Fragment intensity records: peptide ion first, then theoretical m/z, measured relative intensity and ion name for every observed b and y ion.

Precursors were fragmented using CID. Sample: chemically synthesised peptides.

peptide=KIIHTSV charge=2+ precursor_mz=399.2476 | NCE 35
-----
118.086 | 3 [y1]
205.118 | 22 [y2]
242.186 | 40 [b2]
297.192 | 6 [b5++]
306.166 | 24 [y3]
335.200 | 1 [y6++]
340.708 | 66 [b6++]
355.270 | 13 [b3]
443.225 | 22 [y4]
492.329 | 62 [b4]
556.309 | 100 [y5]
593.377 | 16 [b5]
680.409 | 13 [b6]
-----

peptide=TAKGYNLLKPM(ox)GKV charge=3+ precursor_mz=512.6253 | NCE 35
-----
173.092 | 8 [b2]
246.181 | 10 [y2]
261.140 | 3 [b5++]
274.149 | 5 [y5++]
301.187 | 5 [b3]
303.203 | 5 [y3]
318.161 | 3 [b6++]
338.197 | 8 [y6++]
358.208 | 4 [b4]
374.703 | 12 [b7++]
394.739 | 7 [y7++]
431.245 | 10 [b8++]
450.238 | 15 [y4]
451.281 | 7 [y8++]
495.293 | 100 [b9++]
521.272 | 4 [b5]
543.819 | 3 [b10++]
547.291 | 45 [y5]
589.834 | 7 [y10++]
617.337 | 11 [b11++]
618.344 | 86 [y11++]
635.315 | 16 [b6]
645.847 | 11 [b12++]
675.386 | 23 [y6]
682.392 | 97 [y12++]
709.895 | 70 [b13++]
717.911 | 7 [y13++]
748.399 | 26 [b7]
788.470 | 11 [y7]
861.483 | 22 [b8]
989.578 | 3 [b9]
-----

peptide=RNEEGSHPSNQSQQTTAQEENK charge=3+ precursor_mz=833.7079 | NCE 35
-----
261.156 | 3 [y2]
337.149 | 1 [b6++]
390.198 | 2 [y3]
400.194 | 3 [b3]
405.678 | 5 [b7++]
497.720 | 4 [b9++]
519.241 | 7 [y4]
529.237 | 6 [b4]
554.742 | 7 [b10++]
586.258 | 2 [b5]
588.778 | 4 [y10++]
618.771 | 17 [b11++]
647.299 | 11 [y5]
662.287 | 8 [b12++]
673.290 | 12 [b6]
718.337 | 21 [y6]
726.317 | 12 [b13++]
790.346 | 30 [b14++]
810.349 | 100 [b7]
819.384 | 18 [y7]
845.387 | 31 [y15++]
891.393 | 7 [b16++]
913.917 | 5 [y16++]
920.432 | 23 [y8]
926.912 | 7 [b17++]
957.433 | 1 [y17++]
985.944 | 8 [y18++]
990.941 | 16 [b18++]
1048.491 | 13 [y9]
1050.465 | 5 [y19++]
1055.463 | 20 [b19++]
1108.477 | 2 [b10]
1119.984 | 33 [b20++]
1172.008 | 3 [y21++]
1176.549 | 14 [y10]
1236.535 | 2 [b11]
1263.581 | 13 [y11]
1391.640 | 2 [y12]
1505.683 | 3 [y13]
1592.715 | 2 [y14]
1689.767 | 1 [y15]
-----

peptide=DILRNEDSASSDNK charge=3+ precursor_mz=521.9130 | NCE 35
-----
229.118 | 21 [b2]
261.156 | 10 [y2]
275.627 | 6 [y5++]
311.146 | 4 [y6++]
342.202 | 4 [b3]
354.662 | 9 [y7++]
371.198 | 9 [b6++]
376.183 | 5 [y3]
412.175 | 2 [y8++]
428.712 | 21 [b7++]
463.215 | 29 [y4]
472.228 | 29 [b8++]
498.303 | 48 [b4]
507.746 | 50 [b9++]
533.718 | 5 [y10++]
550.247 | 77 [y5]
551.262 | 28 [b10++]
594.778 | 2 [b11++]
612.346 | 12 [b5]
621.284 | 17 [y6]
652.292 | 4 [b12++]
668.310 | 100 [y12++]
708.316 | 15 [y7]
709.313 | 6 [b13++]
741.389 | 4 [b6]
823.343 | 5 [y8]
856.416 | 7 [b7]
943.448 | 4 [b8]
1014.485 | 2 [b9]
-----

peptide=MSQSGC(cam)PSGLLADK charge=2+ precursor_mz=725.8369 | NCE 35
-----
262.140 | 4 [y2]
333.177 | 9 [y3]
347.138 | 2 [b3]
434.170 | 6 [b4]
446.261 | 17 [y4]
491.192 | 4 [b5]
559.345 | 3 [y5]
616.366 | 33 [y6]
651.223 | 23 [b6]
660.317 | 23 [y13++]
703.398 | 6 [y7]
748.275 | 2 [b7]
800.451 | 100 [y8]
835.307 | 4 [b8]
960.482 | 26 [y9]
1005.413 | 12 [b10]
1017.503 | 38 [y10]
1104.535 | 39 [y11]
1118.497 | 10 [b11]
1189.534 | 8 [b12]
1232.594 | 3 [y12]
1304.561 | 6 [b13]
1319.626 | 2 [y13]
-----

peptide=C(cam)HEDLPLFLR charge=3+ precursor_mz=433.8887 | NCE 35
-----
175.119 | 6 [y1]
218.139 | 2 [y3++]
271.587 | 1 [b4++]
288.203 | 7 [y2]
298.097 | 3 [b2]
323.208 | 100 [y5++]
328.129 | 10 [b5++]
376.655 | 55 [b6++]
379.750 | 2 [y6++]
427.139 | 9 [b3]
506.731 | 6 [b8++]
542.166 | 6 [b4]
548.355 | 17 [y4]
563.273 | 2 [b9++]
645.408 | 17 [y5]
655.250 | 44 [b5]
752.303 | 2 [b6]
865.387 | 2 [b7]
-----

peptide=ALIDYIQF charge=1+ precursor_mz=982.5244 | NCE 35
-----
294.145 | 2 [y2]
407.229 | 4 [y3]
413.239 | 5 [b4]
570.292 | 3 [y4]
576.303 | 81 [b5]
685.319 | 3 [y5]
689.387 | 100 [b6]
798.403 | 4 [y6]
817.445 | 61 [b7]
-----

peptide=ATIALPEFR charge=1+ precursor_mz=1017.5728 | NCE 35
-----
322.187 | 100 [y2]
357.213 | 13 [b4]
470.297 | 17 [b5]
548.283 | 80 [y4]
567.350 | 13 [b6]
661.367 | 35 [y5]
732.404 | 48 [y6]
843.461 | 20 [b8]
845.488 | 26 [y7]
946.536 | 9 [y8]
-----

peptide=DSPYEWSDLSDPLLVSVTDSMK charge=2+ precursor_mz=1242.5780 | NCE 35
-----
480.212 | 5 [y4]
581.260 | 14 [y5]
592.225 | 5 [b5]
680.328 | 7 [y6]
767.360 | 100 [y7]
778.304 | 16 [b6]
865.336 | 9 [b7]
866.429 | 40 [y8]
946.969 | 2 [y17++]
979.513 | 26 [y9]
980.363 | 14 [b8]
1092.597 | 2 [y10]
1093.447 | 53 [b9]
1141.548 | 58 [y20++]
1180.479 | 42 [b10]
1185.064 | 7 [y21++]
1189.650 | 93 [y11]
1295.506 | 30 [b11]
1304.677 | 58 [y12]
1391.709 | 70 [y13]
1392.559 | 33 [b12]
1504.793 | 23 [y14]
1505.643 | 21 [b13]
1618.727 | 19 [b14]
1619.820 | 33 [y15]
1706.852 | 35 [y16]
1717.796 | 58 [b15]
1804.828 | 5 [b16]
1892.931 | 19 [y17]
1903.896 | 7 [b17]
-----

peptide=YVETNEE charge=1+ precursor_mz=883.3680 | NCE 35
-----
263.139 | 6 [b2]
277.103 | 4 [y2]
391.146 | 11 [y3]
392.182 | 12 [b3]
492.194 | 27 [y4]
493.229 | 16 [b4]
607.272 | 30 [b5]
621.236 | 31 [y5]
720.305 | 5 [y6]
736.315 | 100 [b6]
-----